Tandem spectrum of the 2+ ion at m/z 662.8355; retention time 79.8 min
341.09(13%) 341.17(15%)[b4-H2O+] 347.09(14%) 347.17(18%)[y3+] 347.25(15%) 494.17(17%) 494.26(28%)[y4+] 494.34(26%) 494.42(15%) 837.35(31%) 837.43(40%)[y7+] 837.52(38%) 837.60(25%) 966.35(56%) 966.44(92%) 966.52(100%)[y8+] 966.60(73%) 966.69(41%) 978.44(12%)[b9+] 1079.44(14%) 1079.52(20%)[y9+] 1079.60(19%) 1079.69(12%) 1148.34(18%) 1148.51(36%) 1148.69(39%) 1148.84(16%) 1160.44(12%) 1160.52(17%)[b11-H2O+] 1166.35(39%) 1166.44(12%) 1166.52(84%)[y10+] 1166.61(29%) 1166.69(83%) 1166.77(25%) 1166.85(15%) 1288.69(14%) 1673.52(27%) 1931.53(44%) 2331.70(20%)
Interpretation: SASIEDEVFSIK
Confidence: confident
Modified residues: none | Formula: C58H93N13O22 | Theoretical neutral mass: 1323.6558 Da | Intensity explained: 26% | Cleavages seen: 6 of 11 | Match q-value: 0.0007 | From protein: Transcription termination/antitermination protein NusG (nusG, A0AAE2EHJ6) | Position in protein: 43-54 | Measured neutral mass: 1323.656 Da

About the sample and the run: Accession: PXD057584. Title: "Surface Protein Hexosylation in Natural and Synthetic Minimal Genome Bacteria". Organisms in this study: Mycoplasmoides genitalium G37 and Mycoplasma mycoides subsp. capri str. GM12. Sample details: strain: JCVI-Syn3A; material: membrane-enriched cell fraction; genotype: synthetic minimal genome; medium: SP4 medium with 3 mg/mL maltose; time: stationary phase; extract: trypsin/Lys-C digest, C18 cleanup. The proteins had been digested by trypsin. The instrument used was LTQ Orbitrap Velos Pro. MS2 resolution: low (0.5 m/z tolerance).